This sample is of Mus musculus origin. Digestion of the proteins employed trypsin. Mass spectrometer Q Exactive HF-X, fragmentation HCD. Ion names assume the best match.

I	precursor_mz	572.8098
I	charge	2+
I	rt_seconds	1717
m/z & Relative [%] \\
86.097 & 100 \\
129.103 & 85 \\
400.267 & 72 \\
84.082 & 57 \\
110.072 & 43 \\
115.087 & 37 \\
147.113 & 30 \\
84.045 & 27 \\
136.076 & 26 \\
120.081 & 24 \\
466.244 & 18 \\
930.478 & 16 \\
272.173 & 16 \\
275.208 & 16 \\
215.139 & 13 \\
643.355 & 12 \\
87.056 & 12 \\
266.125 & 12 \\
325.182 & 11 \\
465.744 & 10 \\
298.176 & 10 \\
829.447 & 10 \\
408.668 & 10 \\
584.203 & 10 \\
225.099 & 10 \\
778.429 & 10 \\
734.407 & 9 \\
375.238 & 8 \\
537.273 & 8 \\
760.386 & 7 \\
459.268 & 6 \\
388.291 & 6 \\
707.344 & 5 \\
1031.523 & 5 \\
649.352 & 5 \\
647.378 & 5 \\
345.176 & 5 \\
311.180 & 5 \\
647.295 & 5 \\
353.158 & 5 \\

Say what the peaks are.
84.045 Q-NH3 immonium, 84.082 K-NH3 immonium, 86.097 L/I immonium, 129.103 y1-H2O+, 147.113 y1+, 215.139 b2+, 298.176 b3-H2O+, 400.267 y3+, 465.744 y7++, 643.355 y5+, 930.478 y7+, 1031.523 y8+

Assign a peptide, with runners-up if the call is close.
1. ITTWQDPRK (almost certain)

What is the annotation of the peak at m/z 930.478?
It is y7+ at m/z 930.478: the last 7 residues (TWQDPRK), charge 1+.

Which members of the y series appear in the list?
y1, y3, y5, y7 and y8.